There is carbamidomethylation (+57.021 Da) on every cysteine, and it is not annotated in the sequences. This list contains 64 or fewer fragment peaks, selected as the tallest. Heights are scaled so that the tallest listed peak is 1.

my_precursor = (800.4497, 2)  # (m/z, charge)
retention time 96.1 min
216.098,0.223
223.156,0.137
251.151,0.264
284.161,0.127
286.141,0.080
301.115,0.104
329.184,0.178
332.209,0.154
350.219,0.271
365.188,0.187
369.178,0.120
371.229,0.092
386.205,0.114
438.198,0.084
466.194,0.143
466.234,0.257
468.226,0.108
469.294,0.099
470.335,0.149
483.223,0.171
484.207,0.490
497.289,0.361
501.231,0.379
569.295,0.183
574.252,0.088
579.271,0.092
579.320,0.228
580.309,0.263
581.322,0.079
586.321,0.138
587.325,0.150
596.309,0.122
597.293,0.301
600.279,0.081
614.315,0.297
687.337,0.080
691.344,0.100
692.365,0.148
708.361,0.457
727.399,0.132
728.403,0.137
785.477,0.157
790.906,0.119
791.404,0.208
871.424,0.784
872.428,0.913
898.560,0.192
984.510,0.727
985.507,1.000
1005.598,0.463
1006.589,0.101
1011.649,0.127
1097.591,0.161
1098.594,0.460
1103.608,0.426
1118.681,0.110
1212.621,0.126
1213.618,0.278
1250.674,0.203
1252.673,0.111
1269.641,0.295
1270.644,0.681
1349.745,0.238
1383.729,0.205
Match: HLVFPLLEFLTDR
Certainty: strong
Mods: none
Chemical formula: C77H118N18O19
Monoisotopic mass: 1598.8821 Da
Share of listed intensity explained: 14%
Bond coverage: 3 of 12
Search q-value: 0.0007
Measured neutral mass: 1598.885 Da
Order not fixed by the main ion series: H1-L2, P5-R13
What each peak is: y9 1103.608, b4 497.289, b3 350.219, b2 251.151, y11 1349.745, y10 1250.674, b3-H2O 332.209, a2 223.156, a4 469.294

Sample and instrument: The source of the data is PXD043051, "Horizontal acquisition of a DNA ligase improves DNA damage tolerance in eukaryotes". Source organism: Adineta vaga. Sample conditions: material: whole animal soluble protein extract. The enzyme used for digestion was trypsin. For these measurements the instrument was timsTOF Pro.